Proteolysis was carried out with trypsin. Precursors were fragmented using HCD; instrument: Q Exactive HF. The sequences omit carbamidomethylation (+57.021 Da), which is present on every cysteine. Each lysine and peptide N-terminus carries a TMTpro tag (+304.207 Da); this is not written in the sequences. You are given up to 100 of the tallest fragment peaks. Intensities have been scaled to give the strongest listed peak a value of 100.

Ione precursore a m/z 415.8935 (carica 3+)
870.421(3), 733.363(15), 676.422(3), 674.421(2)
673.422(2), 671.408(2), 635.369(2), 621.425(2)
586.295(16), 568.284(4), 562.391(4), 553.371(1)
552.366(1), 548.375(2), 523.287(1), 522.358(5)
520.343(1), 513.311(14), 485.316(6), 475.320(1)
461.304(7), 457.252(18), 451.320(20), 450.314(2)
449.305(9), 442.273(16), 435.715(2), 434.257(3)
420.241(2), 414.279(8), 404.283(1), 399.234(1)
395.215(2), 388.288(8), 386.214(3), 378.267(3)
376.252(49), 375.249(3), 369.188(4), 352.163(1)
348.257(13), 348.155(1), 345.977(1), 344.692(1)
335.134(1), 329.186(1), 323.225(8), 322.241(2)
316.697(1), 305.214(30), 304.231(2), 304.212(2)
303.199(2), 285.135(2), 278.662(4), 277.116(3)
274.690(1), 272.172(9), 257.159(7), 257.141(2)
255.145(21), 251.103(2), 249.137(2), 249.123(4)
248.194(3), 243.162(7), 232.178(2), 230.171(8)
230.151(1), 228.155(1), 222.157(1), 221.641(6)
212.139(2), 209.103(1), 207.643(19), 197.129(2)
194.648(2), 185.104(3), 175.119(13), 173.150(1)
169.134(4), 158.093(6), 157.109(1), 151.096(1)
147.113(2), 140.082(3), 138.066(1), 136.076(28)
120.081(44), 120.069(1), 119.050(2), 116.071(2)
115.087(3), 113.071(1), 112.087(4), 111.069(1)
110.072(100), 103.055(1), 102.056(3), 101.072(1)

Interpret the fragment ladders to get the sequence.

The uncharged mass of the precursor at m/z 415.8935 (3+) is 1244.659 Da.

Beginning at water plus a proton (19.018), read the y ions from the C-terminus:
y1 175.119: +156.101 = R
y2 272.172: +97.053 = P
y3 386.214: +114.042 = N
y4 457.252: +71.038 = A
y5 586.295: +129.043 = E
y6 733.363: +147.068 = F
y7 870.421: +137.058 = H
Remaining mass between the last y ion and MH+: 375.24 = A with the terminal +304.21

b series, read from the N-terminus, beginning at a proton (1.007):
b1 376.252: +375.245 = A with the terminal +304.21
b2 513.311: +137.059 = H

The match is AHFEANPR (calculated mass 1244.659 Da).

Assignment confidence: 99%
Matched peaks: 175.12: y1, 272.17: y2, 386.21: y3, 457.25: y4, 586.30: y5, 733.36: y6, 870.42: y7, 435.72: y7^2+, 376.25: b1, 513.31: b2, 257.16: b2^2+, 395.22: b4^2+, 157.11: y1-H2O, 158.09: y1-NH3, 255.15: y2-NH3, 369.19: y3-NH3, 568.28: y5-H2O, 285.14: y5-NH3^2+, 348.26: a1, 485.32: a2, 249.12: int FE-CO, 277.12: int FE, 348.16: int FEA, 102.06: E immonium, 110.07: H immonium, 112.09: R-NH3 immonium, 120.08: F immonium, 305.21: tag ion